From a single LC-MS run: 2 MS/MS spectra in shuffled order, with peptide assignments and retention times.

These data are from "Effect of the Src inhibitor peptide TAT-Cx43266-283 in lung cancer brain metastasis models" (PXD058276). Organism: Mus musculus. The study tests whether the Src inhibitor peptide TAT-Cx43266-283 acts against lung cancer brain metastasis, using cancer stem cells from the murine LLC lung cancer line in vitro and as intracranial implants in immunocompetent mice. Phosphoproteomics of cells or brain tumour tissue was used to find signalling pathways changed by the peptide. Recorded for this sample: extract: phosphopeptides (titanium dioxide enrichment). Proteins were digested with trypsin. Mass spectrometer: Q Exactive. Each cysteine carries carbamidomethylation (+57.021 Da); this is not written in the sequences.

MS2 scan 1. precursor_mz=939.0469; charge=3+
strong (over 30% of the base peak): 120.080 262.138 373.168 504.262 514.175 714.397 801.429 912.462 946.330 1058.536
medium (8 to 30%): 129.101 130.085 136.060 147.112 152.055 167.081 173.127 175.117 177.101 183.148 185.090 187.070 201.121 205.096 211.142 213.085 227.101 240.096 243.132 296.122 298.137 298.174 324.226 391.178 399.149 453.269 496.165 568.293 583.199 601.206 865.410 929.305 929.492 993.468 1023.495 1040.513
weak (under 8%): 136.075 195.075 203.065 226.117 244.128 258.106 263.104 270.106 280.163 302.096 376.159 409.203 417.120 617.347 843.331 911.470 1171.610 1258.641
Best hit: GFNGCDS(ph)PEPDGEDSLEQSPLLEDK
Confidence: 98%
Interpreted peaks: 120.080: imm F, 129.101: y1-H2O, 130.085: y1-NH3, 147.112: y1, 167.081: internal-SP-H2O, 173.127: internal-SL-CO, 177.101: a2, 183.148: internal-PL-CO, 185.090: internal-SP, 187.070: internal-GE, 201.121: internal-SL, 203.065: internal-DS, 205.096: b2, 211.142: internal-PL, 213.085: internal-PD, 227.101: internal-PE, 240.096: internal-EQ-H2O, 243.132: internal-LE, 244.128: y2-H2O, 258.106: internal-EQ, 262.138: y2, 270.106: internal-PDG, 280.163: internal-SPL-H2O, 298.174: internal-SPL, 302.096: internal-DGE, 324.226: internal-PLL, 373.168: y3-H2O, 376.159: b4, 391.178: y3, 399.149: internal-EPDG, 417.120: internal-DGED, 453.269: internal-PLLE, 504.262: y4, 514.175: internal-PDGED, 568.293: internal-PLLED, 601.206: internal-PDGEDS, 617.347: y5, 714.397: y6, 801.429: y7, 911.470: y8-H2O, 912.462: y8-NH3, 929.492: y8, 946.330: b9-H3PO4, 1040.513: y9-H2O, 1058.536: y9, 1171.610: y10, 1258.641: y11
RT (min): 61.1

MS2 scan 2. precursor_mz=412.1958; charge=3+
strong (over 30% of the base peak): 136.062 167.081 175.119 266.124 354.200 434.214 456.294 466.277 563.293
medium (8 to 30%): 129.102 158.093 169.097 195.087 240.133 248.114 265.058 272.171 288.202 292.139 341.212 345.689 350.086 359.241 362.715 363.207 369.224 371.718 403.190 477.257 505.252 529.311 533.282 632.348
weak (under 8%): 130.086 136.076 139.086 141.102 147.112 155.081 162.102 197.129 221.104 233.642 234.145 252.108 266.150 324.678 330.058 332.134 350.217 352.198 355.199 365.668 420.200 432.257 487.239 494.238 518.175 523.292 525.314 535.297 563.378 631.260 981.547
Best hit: HGAPAAPS(ph)PPPR
Confidence: 99%
Interpreted peaks: 158.093: y1-NH3, 175.119: y1, 195.087: b2, 233.642: y4++, 240.133: internal-APA, 248.114: b3-H2O, 266.124: b3, 272.171: y2, 352.198: y3-NH3, 365.668: y6++, 369.224: y3, 434.214: b5, 466.277: y4, 477.257: a6, 487.239: b6-H2O, 505.252: b6, 535.297: y5-H3PO4, 632.348: y6-H3PO4
RT (min): 28.0